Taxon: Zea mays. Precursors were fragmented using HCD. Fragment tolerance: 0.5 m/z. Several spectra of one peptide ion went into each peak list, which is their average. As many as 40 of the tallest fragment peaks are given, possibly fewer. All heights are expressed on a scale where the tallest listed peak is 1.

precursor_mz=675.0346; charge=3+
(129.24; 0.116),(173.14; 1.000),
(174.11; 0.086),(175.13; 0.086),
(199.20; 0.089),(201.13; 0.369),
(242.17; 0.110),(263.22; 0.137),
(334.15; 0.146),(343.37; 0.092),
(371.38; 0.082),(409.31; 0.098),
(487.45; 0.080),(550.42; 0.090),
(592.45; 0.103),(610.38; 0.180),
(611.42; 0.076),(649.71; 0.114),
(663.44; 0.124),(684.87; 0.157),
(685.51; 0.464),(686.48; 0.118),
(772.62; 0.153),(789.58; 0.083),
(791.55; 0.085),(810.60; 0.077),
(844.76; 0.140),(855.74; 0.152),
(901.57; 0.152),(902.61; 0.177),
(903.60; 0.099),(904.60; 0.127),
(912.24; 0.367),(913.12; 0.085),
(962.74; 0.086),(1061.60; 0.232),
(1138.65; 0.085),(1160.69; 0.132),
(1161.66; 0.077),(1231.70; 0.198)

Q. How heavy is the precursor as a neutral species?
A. 2022.082 Da, which is the difference m/z − 1.00728 multiplied by 3.

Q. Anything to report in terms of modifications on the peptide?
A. Yes, modified as follows: carbamidomethylation on C10.

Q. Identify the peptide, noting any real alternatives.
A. SLLDILHAVC[Carbamidomethyl]ESPTVQLK
Confidence: 99%

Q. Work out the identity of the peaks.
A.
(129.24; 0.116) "y_1-H2O",(173.14; 1.000) "a_2",
(174.11; 0.086) "none",(175.13; 0.086) "none",
(199.20; 0.089) "none",(201.13; 0.369) "b_2",
(242.17; 0.110) "y_2-H2O",(263.22; 0.137) "none",
(334.15; 0.146) "none",(343.37; 0.092) "y_6²⁺",
(371.38; 0.082) "y_3-NH3",(409.31; 0.098) "none",
(487.45; 0.080) "y_4",(550.42; 0.090) "none",
(592.45; 0.103) "none",(610.38; 0.180) "none",
(611.42; 0.076) "none",(649.71; 0.114) "none",
(663.44; 0.124) "none",(684.87; 0.157) "y_12²⁺",
(685.51; 0.464) "y_6",(686.48; 0.118) "y_6 iso1",
(772.62; 0.153) "y_7",(789.58; 0.083) "none",
(791.55; 0.085) "none",(810.60; 0.077) "none",
(844.76; 0.140) "none",(855.74; 0.152) "y_15²⁺",
(901.57; 0.152) "y_8",(902.61; 0.177) "none",
(903.60; 0.099) "none",(904.60; 0.127) "none",
(912.24; 0.367) "y_16²⁺",(913.12; 0.085) "none",
(962.74; 0.086) "b_9",(1061.60; 0.232) "y_9",
(1138.65; 0.085) "none",(1160.69; 0.132) "y_10",
(1161.66; 0.077) "y_10 iso1",(1231.70; 0.198) "y_11"

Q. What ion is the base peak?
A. The signal at m/z 173.14 corresponds to a_2, namely the first 2 residues (SL), charge 1+, minus CO.

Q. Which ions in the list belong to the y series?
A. y4, y6, y7, y8, y9, y10, y11, y12, y15 and y16.

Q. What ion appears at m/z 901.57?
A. The peak at m/z 901.57 is assigned to y_8, which represents the last 8 residues (ESPTVQLK), charge 1+.

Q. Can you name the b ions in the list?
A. b2 and b9.